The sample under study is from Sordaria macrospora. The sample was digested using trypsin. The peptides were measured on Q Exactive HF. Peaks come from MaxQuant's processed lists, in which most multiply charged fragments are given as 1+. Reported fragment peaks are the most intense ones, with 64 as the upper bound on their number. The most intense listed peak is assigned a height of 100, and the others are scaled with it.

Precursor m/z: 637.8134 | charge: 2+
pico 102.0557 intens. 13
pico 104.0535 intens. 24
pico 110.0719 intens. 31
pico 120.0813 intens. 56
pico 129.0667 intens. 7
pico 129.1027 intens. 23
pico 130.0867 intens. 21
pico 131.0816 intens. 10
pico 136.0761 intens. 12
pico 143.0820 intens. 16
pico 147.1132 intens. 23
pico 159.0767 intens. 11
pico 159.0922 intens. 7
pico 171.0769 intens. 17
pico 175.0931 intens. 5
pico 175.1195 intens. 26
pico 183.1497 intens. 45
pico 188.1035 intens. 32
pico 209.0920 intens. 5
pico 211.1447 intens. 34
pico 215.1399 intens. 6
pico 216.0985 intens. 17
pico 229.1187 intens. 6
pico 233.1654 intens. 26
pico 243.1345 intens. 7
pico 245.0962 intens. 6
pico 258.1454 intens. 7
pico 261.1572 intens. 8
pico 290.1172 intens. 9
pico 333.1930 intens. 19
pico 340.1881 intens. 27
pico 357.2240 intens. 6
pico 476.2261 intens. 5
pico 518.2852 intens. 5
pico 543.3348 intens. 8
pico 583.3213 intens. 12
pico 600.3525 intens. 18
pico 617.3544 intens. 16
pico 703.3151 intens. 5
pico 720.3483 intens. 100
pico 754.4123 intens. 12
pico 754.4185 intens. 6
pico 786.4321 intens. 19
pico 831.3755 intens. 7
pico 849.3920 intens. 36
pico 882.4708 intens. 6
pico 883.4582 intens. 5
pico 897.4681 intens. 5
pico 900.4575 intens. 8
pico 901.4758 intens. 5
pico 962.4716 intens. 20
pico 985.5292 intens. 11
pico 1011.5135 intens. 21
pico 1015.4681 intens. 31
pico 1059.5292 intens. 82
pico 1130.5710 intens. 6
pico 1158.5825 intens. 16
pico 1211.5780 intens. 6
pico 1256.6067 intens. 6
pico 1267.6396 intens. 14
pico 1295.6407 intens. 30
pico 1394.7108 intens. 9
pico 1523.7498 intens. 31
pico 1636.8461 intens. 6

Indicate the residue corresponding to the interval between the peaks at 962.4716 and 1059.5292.
Measured gap 97.0576 versus residue mass 97.0528: a match to proline (P).

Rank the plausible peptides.
NTPLEPFWDR, probability 99%

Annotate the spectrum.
{"imm(E)": 102.0557, "imm(F)": 120.0813, "imm(W)": 159.0922, "y(1)": 175.1195, "a(2)": 188.1035, "b(2)": 216.0985, "PLE internal": 340.1881, "y(3)": 476.2261, "y(5)-NH3": 703.3151, "y(5)": 720.3483, "y(6)-H2O": 831.3755, "y(6)": 849.3920, "y(7)": 962.4716, "y(8)": 1059.5292}

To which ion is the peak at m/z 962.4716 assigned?
It is y(7) at m/z 962.4716: the last 7 residues (LEPFWDR), charge 1+.

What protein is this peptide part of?
tyrosinase (SMACR_01459, A0A8S8ZTB1), residues 420 to 429.

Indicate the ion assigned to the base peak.
m/z 720.3483 corresponds to y(5), i.e. the last 5 residues (PFWDR), charge 1+.